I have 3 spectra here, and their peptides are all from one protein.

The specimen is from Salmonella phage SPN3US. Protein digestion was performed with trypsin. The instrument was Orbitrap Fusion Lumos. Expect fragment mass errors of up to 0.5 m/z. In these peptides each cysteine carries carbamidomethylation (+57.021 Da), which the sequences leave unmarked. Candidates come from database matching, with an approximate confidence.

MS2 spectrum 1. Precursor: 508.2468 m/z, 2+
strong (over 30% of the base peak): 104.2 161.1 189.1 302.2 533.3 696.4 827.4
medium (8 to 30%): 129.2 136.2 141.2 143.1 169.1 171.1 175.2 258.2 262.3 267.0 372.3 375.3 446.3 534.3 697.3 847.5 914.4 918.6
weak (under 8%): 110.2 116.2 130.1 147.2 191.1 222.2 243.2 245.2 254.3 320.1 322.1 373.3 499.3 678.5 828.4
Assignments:
| m/z | ion |
|---|---|
| 175.2 | y1 |
| 262.3 | y2 |
| 375.3 | y3 |
| 446.3 | y4 |
| 533.3 | y5 |
| 696.4 | y6 |
| 827.4 | y7 |
| 914.4 | y8 |
| 189.1 | b2 |
| 320.1 | b3 |
| 245.2 | y2-NH3 |
| 258.2 | y5-H2O(2+) |
| 678.5 | y6-H2O |
| 171.1 | b2-H2O |
| 302.2 | b3-H2O |
| 161.1 | a2 |
| 499.3 | parent-H2O(2+) |
| 104.2 | immonium M |
| 136.2 | immonium Y |
| 534.3 | y5 isotope |
| 697.3 | y6 isotope |
| 828.4 | y7 isotope |
Plausible peptides:
#1 TSMYSAISR	99%

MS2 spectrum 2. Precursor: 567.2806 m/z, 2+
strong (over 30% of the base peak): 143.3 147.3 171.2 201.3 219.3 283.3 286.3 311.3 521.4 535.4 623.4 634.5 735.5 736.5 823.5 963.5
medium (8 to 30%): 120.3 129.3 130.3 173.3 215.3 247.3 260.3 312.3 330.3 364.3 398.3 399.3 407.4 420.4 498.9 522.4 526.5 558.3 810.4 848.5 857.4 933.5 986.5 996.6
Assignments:
| m/z | ion |
|---|---|
| 147.3 | y1 |
| 260.3 | y2 |
| 407.4 | y3 |
| 623.4 | y5 |
| 736.5 | y6 |
| 823.5 | y7 |
| 986.5 | y8 |
| 311.3 | b2 |
| 398.3 | b3 |
| 129.3 | y1-H2O |
| 130.3 | y1-NH3 |
| 283.3 | a2 |
| 558.3 | parent-H2O(2+) |
Plausible peptides:
#1 M[Oxidation]YSITDFIK	99%

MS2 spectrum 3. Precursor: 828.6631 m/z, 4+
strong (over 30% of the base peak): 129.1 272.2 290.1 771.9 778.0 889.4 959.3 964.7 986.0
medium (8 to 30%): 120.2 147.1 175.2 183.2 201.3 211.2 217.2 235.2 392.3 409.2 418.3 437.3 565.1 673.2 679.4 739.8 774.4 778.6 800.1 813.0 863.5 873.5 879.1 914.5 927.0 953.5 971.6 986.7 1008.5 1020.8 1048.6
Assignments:
| m/z | ion |
|---|---|
| 147.1 | y1 |
| 418.3 | y3 |
| 774.4 | y6 |
| 873.5 | y7 |
| 986.7 | y8 |
| 565.1 | y10(2+) |
| 673.2 | y12(2+) |
| 778.0 | y14(2+) |
| 879.1 | y16(2+) |
| 914.5 | y17(2+) |
| 1020.8 | y19(2+) |
| 889.4 | y24(3+) |
| 927.0 | y25(3+) |
| 959.3 | y26(3+) |
| 1008.5 | y27(3+) |
| 175.2 | b2 |
| 290.1 | b3 |
| 778.6 | b14(2+) |
| 129.1 | y1-H2O |
| 272.2 | b3-H2O |
| 813.0 | b15-H2O(2+) |
| 409.2 | a4 |
| 437.3 | b4 or y7(2+) |
| 120.2 | immonium F |
Plausible peptides:
#1 SSDFPLPFDHEVLASDPLTDAAIVQLDRDK	99%

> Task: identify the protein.
Uncharacterized protein (SPN3US_0070, G5DEG3).

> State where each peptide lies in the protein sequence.
MYSITDFIK (1-9), SSDFPLPFDHEVLASDPLTDAAIVQLDRDK (10-39), TSMYSAISR (72-80).

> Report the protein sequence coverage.
48 of 286 residues; coverage 17%.